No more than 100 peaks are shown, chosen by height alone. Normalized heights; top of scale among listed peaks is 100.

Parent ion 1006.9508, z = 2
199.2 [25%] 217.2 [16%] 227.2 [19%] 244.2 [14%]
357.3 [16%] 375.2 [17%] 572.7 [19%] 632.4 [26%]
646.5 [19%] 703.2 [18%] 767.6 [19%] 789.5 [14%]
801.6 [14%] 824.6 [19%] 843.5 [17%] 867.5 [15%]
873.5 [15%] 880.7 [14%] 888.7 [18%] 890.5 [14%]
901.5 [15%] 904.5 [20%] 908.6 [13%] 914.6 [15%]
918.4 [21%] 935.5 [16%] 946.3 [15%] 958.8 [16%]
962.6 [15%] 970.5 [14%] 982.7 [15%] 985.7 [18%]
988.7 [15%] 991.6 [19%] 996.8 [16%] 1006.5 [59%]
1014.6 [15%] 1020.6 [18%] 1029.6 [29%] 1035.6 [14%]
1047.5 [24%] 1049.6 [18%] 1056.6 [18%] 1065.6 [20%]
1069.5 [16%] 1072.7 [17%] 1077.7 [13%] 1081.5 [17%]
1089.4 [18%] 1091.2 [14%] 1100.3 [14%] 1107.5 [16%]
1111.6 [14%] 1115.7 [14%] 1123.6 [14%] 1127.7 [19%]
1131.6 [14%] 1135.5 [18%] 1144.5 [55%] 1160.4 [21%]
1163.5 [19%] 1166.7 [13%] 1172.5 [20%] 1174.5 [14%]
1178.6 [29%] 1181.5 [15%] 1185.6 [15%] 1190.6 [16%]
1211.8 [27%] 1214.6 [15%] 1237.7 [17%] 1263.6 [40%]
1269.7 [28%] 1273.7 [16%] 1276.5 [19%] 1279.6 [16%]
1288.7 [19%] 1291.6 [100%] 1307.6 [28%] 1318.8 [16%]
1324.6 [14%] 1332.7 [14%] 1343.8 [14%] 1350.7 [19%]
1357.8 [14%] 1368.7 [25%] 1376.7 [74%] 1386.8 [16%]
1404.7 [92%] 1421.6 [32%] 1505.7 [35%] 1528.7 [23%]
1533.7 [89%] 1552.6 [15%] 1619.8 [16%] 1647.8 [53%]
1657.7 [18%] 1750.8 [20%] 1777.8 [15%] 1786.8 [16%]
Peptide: LLEEC(+57.02)VERDFIENMES, probability 99%
Elemental formula: C84H133N21O32S2
Share of listed intensity explained: 36%
Bond coverage: 12 of 15
Species: Pogona vitticeps
Residues the ladder does not order: M14-S16
Labelled peaks: 199.2 -> a2; 227.2 -> b2; 873.5 -> b7; 1029.6 -> b8; 1144.5 -> b9; 1263.6 -> a10; 1269.7 -> y10; 1291.6 -> b10; 1368.7 -> y11; 1376.7 -> a11; 1386.8 -> b11-18; 1404.7 -> b11; 1505.7 -> a12; 1528.7 -> y12; 1533.7 -> b12; 1619.8 -> a13; 1647.8 -> b13; 1657.7 -> y13; 1750.8 -> a14; 1786.8 -> y14

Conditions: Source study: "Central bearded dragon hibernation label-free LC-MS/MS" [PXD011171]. In terms of species, the sample is from Pogona vitticeps. Peptides were produced with trypsin as the protease. Instrument = Orbitrap Fusion Lumos. The fragment scans are low resolution (about ±0.5 m/z).